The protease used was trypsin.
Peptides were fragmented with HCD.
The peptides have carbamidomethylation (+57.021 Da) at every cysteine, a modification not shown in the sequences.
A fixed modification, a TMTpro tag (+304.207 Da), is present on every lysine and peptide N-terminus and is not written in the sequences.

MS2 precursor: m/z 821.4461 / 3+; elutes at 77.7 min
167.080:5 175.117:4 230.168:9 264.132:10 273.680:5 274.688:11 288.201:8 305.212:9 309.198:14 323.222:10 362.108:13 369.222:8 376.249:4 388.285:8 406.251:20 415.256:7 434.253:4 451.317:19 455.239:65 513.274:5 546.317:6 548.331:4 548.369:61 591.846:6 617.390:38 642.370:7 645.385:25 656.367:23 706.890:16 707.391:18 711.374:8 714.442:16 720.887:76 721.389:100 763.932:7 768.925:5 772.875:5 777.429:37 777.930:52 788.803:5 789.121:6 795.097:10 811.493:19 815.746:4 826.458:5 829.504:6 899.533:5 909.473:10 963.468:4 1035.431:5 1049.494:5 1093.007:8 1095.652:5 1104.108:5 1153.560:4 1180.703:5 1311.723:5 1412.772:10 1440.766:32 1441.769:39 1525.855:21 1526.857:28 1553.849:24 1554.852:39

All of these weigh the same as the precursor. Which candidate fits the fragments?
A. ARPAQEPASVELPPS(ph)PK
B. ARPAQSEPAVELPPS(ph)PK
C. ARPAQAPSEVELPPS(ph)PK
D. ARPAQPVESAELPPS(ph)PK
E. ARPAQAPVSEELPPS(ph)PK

Answer E: ARPAQAPVSEELPPS(ph)PK. b and y ions with a match: 12 for A, 12 for B, 13 for C, 12 for D and 16 for E.

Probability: 99%
Marked peaks:
721.389,b11++ iso1
720.887,b11++
455.239,y5++
548.369,y2
777.930,b12++ iso1
1554.852,b12 iso1
1441.769,b11 iso1
617.390,y3-H3PO4
777.429,b12++
1440.766,b11
1526.857,a12 iso1
1553.849,b12
656.367,b10++
1525.855,a12
406.251,y5-H3PO4++
811.493,y5-H3PO4
451.317,y1
714.442,y4-H3PO4
309.198,y3-H3PO4++
362.108,int(PPS(ph))
274.688,y2++
1412.772,a11
909.473,y5
305.212,cleaved tag
591.846,b9++
1311.723,b10
1095.652,b8
899.533,b6
376.249,b1
548.331,b8++